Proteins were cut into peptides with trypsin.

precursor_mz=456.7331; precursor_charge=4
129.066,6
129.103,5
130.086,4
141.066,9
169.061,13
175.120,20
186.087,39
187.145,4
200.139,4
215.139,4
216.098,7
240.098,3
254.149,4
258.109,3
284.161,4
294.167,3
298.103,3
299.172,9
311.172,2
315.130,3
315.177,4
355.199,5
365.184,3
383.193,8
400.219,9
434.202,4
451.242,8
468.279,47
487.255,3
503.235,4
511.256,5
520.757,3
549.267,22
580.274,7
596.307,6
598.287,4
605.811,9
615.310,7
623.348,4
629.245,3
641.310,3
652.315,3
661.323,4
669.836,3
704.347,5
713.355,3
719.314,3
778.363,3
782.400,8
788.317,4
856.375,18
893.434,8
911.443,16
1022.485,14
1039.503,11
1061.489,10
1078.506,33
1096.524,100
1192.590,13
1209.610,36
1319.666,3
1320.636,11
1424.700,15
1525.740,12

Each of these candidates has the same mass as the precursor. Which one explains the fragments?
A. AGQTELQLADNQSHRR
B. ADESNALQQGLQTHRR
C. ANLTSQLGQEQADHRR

ANLTSQLGQEQADHRR, labeled C.

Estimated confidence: 99%
Explained peaks: 169.06 = b(2)-NH3 | 175.12 = y(1) | 186.09 = b(2) | 187.15 = internal-LT-CO | 215.14 = internal-LT | 216.10 = internal-SQ | 240.10 = internal-QE-H2O | 258.11 = internal-QE | 294.17 = internal-HR | 299.17 = b(3) | 315.13 = internal-GQE | 383.19 = b(4)-NH3 | 400.22 = b(4) | 468.28 = y(3) | 487.26 = b(5) | 596.31 = y(10)-H2O++ | 598.29 = b(6)-NH3 | 615.31 = b(6) | 704.35 = y(12)-NH3++ | 782.40 = y(6) | 893.43 = y(7)-H2O | 911.44 = y(7) | 1022.49 = y(8)-NH3 | 1039.50 = y(8) | 1078.51 = y(9)-H2O | 1096.52 = y(9) | 1192.59 = y(10)-NH3 | 1209.61 = y(10) | 1319.67 = y(11)-H2O | 1320.64 = y(11)-NH3 | 1424.70 = y(12) | 1525.74 = y(13)